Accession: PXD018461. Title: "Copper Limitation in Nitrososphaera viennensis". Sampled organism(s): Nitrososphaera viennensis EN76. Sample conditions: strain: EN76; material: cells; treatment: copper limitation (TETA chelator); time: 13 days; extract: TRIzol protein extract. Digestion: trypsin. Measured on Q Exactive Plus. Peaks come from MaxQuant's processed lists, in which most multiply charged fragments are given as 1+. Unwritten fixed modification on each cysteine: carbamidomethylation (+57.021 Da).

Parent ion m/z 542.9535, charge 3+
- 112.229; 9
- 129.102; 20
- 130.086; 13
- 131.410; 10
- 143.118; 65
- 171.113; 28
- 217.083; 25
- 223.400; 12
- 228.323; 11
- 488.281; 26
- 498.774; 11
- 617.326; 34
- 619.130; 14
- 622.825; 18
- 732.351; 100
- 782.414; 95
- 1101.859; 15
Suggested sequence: TDARAPLGLDEAIER [highly likely, 90%]
PTMs: none
Theoretical neutral mass: 1625.8373 Da
Intensity explained: 74%
Backbone bonds with an ion: 5 of 14
Protein match: Putative isocitrate lyase /carboxyphosphonoenolpyruvate phosphonomutase (NVIE_004460, A0A060HM36)
Position in protein: 162-176
Observed mass: 1625.839 Da
Identified fragments:
| m/z | ion |
|---|---|
| 143.118 | int LG-CO |
| 171.113 | int LG |
| 217.083 | b(2) |
| 488.281 | y(4) |
| 617.326 | y(5) |
| 732.351 | y(6) |
| 782.414 | b(8) |